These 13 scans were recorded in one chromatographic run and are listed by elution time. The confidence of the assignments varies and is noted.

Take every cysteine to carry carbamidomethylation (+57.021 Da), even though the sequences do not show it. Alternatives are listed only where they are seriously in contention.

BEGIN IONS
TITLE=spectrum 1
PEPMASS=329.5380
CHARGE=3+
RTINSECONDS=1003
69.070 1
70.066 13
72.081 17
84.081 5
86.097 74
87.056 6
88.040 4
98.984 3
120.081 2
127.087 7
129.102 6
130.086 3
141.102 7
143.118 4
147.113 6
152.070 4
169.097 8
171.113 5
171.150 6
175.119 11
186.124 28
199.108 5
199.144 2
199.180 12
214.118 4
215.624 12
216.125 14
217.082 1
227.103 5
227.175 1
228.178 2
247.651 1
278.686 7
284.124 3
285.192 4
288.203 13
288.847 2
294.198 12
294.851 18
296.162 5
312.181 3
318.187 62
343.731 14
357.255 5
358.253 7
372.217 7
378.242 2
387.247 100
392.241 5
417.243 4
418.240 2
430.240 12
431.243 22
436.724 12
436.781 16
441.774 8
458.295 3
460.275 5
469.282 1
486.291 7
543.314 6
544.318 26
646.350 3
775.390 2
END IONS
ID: unassigned
Measured neutral mass: 985.592 Da

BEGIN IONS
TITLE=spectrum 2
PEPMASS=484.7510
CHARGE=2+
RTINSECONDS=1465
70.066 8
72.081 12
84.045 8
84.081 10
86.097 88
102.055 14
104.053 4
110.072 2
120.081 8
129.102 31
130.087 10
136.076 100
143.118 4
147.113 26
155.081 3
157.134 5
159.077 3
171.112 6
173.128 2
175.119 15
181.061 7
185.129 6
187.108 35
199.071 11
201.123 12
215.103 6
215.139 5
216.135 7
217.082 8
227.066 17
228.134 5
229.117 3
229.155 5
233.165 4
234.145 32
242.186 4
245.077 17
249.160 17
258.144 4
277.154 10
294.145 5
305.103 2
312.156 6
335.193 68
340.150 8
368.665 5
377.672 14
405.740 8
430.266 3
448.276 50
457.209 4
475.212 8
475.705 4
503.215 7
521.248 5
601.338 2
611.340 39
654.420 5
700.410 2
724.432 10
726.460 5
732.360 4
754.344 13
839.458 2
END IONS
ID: EDLYITSK
Estimated probability: 98%
Close rivals: none in contention
Precursor mass error: +1.3 ppm | Cleavages seen: 7 of 7 | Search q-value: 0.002 | Taxon: Psylliodes chrysocephalus | Measured neutral mass: 967.487 Da
Assigned peaks: 84.045 immonium E-H2O; 84.081 immonium K-NH3; 86.097 immonium L/I; 102.055 a1; 129.102 y1-H2O; 130.087 y1-NH3; 136.076 immonium Y; 147.113 y1; 201.123 int DL-CO; 215.139 int IT; 216.135 y2-H2O; 217.082 a2; 227.066 b2-H2O; 229.117 int DL; 234.145 y2; 245.077 b2; 249.160 int LY-CO; 277.154 int LY; 335.193 y3; 340.150 b3-H2O; 430.266 y4-H2O; 448.276 y4; 503.215 b4-H2O; 611.340 y5; 839.458 y7

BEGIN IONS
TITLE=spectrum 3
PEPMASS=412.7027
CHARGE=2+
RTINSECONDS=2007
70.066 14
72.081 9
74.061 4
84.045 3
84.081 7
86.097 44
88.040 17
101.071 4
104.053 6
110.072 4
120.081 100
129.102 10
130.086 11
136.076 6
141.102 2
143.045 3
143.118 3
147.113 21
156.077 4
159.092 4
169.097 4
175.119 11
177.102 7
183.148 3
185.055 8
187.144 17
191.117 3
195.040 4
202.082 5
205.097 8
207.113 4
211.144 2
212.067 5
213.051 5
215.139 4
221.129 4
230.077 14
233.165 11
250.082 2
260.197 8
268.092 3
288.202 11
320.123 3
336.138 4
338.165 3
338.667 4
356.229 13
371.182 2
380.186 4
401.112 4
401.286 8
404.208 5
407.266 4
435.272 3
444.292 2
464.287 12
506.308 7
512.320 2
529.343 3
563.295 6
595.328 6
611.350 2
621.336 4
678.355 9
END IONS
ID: DNMGFLK
Estimated probability: 90%
Close rivals: none in contention
Precursor mass error: +1.2 ppm | Cleavages seen: 5 of 6 | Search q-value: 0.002 | Taxon: Psylliodes chrysocephalus | Measured neutral mass: 823.391 Da
Assigned peaks: 84.081 immonium K-NH3; 86.097 immonium L/I; 88.040 a1; 104.053 immonium M; 120.081 immonium F; 129.102 y1-H2O; 130.086 y1-NH3; 147.113 y1; 177.102 int GF-CO; 202.082 a2; 205.097 int GF; 212.067 b2-H2O; 213.051 b2-NH3; 230.077 b2; 260.197 y2; 336.138 int MGF; 401.112 b4-NH3; 407.266 y3; 464.287 y4; 595.328 y5

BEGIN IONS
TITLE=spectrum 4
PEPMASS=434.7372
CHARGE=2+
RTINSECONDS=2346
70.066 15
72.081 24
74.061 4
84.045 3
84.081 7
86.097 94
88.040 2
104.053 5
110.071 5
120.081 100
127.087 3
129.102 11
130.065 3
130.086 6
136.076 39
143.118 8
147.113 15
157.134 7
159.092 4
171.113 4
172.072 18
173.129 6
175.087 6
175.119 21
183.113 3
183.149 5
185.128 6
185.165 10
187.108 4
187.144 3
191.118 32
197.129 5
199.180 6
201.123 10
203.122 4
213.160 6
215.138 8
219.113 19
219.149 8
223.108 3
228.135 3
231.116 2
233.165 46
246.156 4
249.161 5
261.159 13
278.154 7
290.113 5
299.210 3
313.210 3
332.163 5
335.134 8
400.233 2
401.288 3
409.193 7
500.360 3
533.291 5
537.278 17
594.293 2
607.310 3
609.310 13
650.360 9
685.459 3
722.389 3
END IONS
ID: unidentified
Measured neutral mass: 867.460 Da

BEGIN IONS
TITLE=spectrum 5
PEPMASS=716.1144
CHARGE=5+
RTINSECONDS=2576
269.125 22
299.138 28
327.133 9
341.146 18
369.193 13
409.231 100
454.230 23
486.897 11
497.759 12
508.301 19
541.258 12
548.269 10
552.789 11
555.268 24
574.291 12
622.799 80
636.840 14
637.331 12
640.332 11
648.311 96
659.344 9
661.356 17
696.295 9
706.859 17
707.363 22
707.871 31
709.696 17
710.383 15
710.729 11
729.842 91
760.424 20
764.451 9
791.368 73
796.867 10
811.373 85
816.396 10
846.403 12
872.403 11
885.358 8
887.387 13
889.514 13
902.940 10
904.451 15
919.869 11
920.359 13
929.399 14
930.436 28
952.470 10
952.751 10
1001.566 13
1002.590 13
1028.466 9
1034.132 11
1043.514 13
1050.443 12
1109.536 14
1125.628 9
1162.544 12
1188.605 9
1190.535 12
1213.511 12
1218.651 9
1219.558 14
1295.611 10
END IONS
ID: GSLGYNEICEHYSGSDSVYYWDDDQKVPHR
Estimated probability: 90%
Close rivals: none in contention
Precursor mass error: +0.9 ppm | Cleavages seen: 10 of 29 | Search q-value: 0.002 | Taxon: Psylliodes chrysocephalus | Measured neutral mass: 3575.536 Da
Assigned peaks: 299.138 int YY-CO; 327.133 int YY; 409.231 y3; 486.897 y11^3; 497.759 y8^2; 508.301 y4; 555.268 y9^2; 648.311 y10^2; 729.842 y11^2; 764.451 y6; 811.373 y12^2; 816.396 b8-H2O; 885.358 b16^2; 919.869 b17-H2O^2; 920.359 b17-NH3^2; 952.751 y23^3; 1109.536 y9; 1295.611 y10

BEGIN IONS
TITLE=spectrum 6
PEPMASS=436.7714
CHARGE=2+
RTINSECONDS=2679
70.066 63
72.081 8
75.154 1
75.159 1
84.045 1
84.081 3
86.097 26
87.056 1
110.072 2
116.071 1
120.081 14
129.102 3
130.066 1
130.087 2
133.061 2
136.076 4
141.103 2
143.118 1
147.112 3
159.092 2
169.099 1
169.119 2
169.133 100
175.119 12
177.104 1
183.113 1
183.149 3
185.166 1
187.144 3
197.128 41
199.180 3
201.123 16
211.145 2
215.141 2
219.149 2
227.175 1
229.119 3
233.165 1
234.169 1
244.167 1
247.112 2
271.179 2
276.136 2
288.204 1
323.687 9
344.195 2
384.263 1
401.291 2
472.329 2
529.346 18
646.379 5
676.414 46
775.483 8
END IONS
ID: PVFGALLR
Estimated probability: 90%
Close rivals: none in contention
Precursor mass error: +0.3 ppm | Cleavages seen: 7 of 7 | Measured neutral mass: 871.528 Da
Assigned peaks: 70.066 immonium P; 72.081 immonium V; 86.097 immonium L/I; 120.081 immonium F; 169.133 a2; 175.119 y1; 197.128 b2; 199.180 int LL-CO; 227.175 int LL; 271.179 y2-NH3; 276.136 int FGA; 288.204 y2; 344.195 b3; 384.263 y3-NH3; 401.291 y3; 472.329 y4; 529.346 y5; 676.414 y6; 775.483 y7

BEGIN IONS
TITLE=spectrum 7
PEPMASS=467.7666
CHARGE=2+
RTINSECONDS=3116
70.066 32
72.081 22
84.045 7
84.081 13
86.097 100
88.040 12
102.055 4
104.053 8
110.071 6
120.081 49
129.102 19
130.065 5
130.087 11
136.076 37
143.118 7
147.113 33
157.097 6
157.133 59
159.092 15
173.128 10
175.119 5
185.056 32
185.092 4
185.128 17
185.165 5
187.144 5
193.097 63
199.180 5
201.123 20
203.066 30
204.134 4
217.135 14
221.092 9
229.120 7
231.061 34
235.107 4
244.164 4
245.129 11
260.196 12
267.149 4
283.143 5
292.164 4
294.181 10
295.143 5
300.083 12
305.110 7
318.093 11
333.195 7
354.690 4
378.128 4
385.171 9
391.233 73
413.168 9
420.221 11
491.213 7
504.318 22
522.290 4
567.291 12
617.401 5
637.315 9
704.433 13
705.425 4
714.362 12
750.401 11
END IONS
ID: AIIDFDIK
Estimated probability: 80%
Close rivals: none in contention
Measured neutral mass: 933.519 Da
Assigned peaks: 84.081 immonium K-NH3; 86.097 immonium L/I; 88.040 immonium D; 120.081 immonium F; 129.102 y1-H2O; 130.087 y1-NH3; 147.113 y1; 157.133 a2; 185.128 b2; 260.196 y2; 378.128 int DFD; 491.213 int IDFD; 522.290 y4; 637.315 y5; 750.401 y6
Looks chimeric with: DDSIIPFK/2 at m/z 467.75, with 231.061 b2; 294.181 y2; 318.093 b3; 391.233 y3; 504.318 y4; 617.401 y5; 704.433 y6

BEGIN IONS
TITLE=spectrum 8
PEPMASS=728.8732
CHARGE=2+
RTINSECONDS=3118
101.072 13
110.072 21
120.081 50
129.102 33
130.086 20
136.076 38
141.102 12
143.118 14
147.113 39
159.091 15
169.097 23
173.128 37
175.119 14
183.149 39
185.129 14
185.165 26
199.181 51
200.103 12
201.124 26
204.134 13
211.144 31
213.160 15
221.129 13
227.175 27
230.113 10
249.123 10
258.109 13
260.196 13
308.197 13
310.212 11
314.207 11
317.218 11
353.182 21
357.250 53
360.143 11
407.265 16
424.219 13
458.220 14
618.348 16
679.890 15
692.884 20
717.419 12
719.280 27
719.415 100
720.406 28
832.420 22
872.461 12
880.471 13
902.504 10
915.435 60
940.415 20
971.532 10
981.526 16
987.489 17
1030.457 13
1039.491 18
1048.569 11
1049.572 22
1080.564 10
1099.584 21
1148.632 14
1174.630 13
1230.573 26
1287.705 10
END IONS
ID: QEAFTYVSVDLGK
Estimated probability: 90%
Close rivals: none in contention
Precursor mass error: +5.0 ppm | Cleavages seen: 8 of 12 | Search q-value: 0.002 | Taxon: Psylliodes chrysocephalus | Measured neutral mass: 1455.732 Da
Assigned peaks: 101.072 a1; 120.081 immonium F; 129.102 y1-H2O; 130.086 y1-NH3; 136.076 immonium Y; 147.113 y1; 204.134 y2; 230.113 a2; 258.109 b2; 317.218 y3; 618.348 y6; 717.419 y7; 880.471 y8; 981.526 y9

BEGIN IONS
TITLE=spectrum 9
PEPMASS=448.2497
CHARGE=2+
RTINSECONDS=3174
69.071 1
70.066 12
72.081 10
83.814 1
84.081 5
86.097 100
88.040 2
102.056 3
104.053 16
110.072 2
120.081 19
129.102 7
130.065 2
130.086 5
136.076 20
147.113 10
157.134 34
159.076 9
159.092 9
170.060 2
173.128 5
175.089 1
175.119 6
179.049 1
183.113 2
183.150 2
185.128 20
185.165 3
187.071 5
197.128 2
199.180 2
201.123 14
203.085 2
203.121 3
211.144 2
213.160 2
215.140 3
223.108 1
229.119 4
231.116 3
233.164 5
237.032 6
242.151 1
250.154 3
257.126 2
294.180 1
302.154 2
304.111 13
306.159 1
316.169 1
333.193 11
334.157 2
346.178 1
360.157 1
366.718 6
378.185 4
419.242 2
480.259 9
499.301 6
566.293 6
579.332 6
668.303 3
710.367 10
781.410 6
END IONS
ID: no peptide assigned
Measured neutral mass: 894.485 Da

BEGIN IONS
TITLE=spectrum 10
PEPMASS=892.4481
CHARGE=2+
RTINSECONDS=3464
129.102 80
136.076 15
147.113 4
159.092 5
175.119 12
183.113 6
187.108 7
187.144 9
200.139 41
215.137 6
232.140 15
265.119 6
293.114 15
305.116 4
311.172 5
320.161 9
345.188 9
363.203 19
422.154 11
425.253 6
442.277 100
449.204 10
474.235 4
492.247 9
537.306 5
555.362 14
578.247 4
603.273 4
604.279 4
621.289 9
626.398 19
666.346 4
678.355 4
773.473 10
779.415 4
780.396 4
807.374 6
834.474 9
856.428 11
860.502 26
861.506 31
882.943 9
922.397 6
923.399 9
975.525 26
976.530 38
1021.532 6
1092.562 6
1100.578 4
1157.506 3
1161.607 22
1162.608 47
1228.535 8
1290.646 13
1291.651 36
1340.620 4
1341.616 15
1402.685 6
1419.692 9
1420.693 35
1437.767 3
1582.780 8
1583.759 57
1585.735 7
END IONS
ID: none found
Measured neutral mass: 1782.882 Da

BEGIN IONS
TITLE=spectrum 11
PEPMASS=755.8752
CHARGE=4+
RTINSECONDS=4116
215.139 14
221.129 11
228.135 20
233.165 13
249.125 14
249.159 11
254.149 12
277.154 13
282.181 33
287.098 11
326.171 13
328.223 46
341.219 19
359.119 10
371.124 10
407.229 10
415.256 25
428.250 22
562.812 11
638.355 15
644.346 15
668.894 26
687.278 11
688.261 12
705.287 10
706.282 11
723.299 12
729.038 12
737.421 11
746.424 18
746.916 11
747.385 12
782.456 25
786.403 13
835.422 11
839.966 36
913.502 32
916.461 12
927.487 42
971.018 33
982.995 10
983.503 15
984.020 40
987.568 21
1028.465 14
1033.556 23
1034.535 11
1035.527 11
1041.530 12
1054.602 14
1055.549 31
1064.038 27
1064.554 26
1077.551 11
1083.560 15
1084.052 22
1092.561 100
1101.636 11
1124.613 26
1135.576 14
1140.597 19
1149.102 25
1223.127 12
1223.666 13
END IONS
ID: no reliable match
Measured neutral mass: 3019.472 Da

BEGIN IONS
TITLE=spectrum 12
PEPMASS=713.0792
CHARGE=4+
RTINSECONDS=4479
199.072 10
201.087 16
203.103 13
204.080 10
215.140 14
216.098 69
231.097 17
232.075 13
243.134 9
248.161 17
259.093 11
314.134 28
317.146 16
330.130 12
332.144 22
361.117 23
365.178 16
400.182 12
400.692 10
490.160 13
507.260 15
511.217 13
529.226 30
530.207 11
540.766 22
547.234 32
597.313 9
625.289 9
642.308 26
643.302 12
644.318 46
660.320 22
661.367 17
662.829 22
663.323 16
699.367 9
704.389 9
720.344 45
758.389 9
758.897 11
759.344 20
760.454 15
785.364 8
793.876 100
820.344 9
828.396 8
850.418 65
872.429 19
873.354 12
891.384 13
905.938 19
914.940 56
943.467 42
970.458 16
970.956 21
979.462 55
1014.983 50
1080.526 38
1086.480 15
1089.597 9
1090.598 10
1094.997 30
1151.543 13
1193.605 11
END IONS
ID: no confident match
Measured neutral mass: 2848.288 Da

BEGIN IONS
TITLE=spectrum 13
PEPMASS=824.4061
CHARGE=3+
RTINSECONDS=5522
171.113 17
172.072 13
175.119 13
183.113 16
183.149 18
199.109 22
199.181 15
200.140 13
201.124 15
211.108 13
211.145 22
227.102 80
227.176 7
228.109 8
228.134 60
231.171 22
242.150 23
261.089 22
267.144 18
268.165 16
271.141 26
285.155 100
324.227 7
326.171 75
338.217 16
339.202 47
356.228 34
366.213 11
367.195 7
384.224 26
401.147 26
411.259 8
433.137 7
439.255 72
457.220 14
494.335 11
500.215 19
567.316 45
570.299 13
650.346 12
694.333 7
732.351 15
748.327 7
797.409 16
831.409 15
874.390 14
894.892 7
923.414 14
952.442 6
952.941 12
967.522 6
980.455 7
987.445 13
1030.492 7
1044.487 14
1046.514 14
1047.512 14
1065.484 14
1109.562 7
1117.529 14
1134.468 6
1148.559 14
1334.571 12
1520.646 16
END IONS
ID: no confident match
Measured neutral mass: 2470.196 Da

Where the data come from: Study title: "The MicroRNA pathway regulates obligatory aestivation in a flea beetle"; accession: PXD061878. In terms of species, the sample is from Psylliodes chrysocephalus. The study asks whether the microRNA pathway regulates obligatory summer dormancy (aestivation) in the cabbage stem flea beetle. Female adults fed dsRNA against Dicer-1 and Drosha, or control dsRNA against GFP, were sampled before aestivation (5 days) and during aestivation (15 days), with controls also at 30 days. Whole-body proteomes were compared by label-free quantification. Whole bodies of four females pooled, urea/thiourea extraction, chloroform/methanol precipitation, trypsin digestion in RapiGest, C18 StageTip cleanup; nano-LC reversed phase on Q Exactive HF, data-dependent top-10 HCD, label-free quantification in MaxQuant. Sample conditions: material: whole body, adult females (pool of 4). enzyme=trypsin. The data were collected using HCD fragmentation.